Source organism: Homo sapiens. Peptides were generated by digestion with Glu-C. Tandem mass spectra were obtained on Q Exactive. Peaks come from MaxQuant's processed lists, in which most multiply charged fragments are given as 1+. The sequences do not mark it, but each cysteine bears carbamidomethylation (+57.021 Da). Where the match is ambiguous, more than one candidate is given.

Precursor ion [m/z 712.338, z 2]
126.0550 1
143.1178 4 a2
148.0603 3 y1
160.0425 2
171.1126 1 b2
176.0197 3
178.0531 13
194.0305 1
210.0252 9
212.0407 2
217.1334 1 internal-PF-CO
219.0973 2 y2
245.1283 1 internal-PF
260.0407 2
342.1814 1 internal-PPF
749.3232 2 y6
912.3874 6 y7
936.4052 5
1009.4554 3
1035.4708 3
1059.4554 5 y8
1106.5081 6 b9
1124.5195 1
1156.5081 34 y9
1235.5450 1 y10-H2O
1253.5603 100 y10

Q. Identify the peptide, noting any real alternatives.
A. GLPPFYCRDVAE - 0.99

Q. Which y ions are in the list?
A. y1, y2, y6, y7, y8, y9 and y10.